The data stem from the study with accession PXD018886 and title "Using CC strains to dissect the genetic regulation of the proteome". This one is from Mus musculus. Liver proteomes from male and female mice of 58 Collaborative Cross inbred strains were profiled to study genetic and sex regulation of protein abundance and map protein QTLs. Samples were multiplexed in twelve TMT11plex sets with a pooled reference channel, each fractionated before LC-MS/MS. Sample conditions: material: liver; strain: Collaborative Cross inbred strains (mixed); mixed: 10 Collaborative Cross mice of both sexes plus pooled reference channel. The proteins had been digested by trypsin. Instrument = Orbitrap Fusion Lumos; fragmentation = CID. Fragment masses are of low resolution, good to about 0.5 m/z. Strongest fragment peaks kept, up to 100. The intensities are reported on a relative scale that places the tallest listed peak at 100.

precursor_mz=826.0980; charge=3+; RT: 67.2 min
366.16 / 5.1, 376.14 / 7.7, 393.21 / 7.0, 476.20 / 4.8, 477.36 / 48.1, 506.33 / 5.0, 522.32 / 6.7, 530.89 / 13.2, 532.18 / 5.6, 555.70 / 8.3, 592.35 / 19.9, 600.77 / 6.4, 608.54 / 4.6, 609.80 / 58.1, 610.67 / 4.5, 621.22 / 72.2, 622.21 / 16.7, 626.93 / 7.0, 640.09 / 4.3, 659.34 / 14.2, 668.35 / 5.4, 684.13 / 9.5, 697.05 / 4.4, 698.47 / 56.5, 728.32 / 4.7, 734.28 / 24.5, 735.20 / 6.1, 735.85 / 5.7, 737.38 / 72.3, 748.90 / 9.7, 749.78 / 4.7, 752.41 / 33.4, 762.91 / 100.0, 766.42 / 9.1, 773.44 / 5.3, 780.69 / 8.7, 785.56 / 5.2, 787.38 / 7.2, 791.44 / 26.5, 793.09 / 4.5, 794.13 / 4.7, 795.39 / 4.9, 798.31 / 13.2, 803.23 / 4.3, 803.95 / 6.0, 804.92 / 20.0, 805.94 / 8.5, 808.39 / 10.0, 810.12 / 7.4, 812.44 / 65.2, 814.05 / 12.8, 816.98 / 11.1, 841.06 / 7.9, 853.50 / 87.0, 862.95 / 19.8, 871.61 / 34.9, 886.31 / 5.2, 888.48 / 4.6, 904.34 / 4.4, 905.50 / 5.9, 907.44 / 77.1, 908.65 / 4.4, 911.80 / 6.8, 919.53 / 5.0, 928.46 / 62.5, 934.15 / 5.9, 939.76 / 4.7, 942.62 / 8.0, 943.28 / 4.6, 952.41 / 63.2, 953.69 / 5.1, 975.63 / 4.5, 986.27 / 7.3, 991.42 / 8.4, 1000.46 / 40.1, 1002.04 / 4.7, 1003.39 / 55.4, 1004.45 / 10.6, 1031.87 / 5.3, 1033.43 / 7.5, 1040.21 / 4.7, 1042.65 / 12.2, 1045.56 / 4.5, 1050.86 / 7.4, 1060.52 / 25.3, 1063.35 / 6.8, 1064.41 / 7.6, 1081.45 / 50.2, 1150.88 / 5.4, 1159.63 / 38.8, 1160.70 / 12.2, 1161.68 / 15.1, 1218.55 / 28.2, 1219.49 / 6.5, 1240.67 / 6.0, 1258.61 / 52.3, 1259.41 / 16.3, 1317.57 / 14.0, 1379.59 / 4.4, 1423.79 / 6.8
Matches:
#1 [TMT6plex]-YIDLGPN[Deamidated]GVVHEVTC[Carbamidomethyl]DTK[TMT6plex] | near certain
Modifications: a TMT 6/10/11-plex tag on the N-terminus, deamidation on N7, carbamidomethylation on C15 and a TMT 6/10/11-plex tag on K18
Calculated monoisotopic mass: 2475.2721 Da
Precursor error: +0.0 ppm
Intensity explained: 71%
Cleavages seen: 17 of 17
Explained peaks: y1 at 376.14, b1 at 393.21, y2 at 477.36, b2 at 506.33, y3 at 592.35, y8++ at 609.80, b3 at 621.22, b3 iso1 at 622.21, y9++ at 659.34, b11++ at 698.47, b4 or y4-H2O at 734.28, y11++ at 737.38, y4 at 752.41, b12++ at 762.91, b5-H2O at 773.44, b5 at 791.44, b13++ at 812.44, y5 at 853.50, b14++ or y14-H2O++ at 862.95, y14++ at 871.61, b6 at 888.48, y15++ at 928.46, y6 at 952.41, b16-H2O++ at 991.42, b16++ at 1000.46, b7 at 1003.39, b7 iso1 at 1004.45, b8 at 1060.52, y7 at 1081.45, b9 at 1159.63, b9 iso1 at 1160.70, y8 at 1218.55, y8 iso1 at 1219.49, b10-H2O at 1240.67, b10 at 1258.61, b10 iso1 at 1259.41, y9 at 1317.57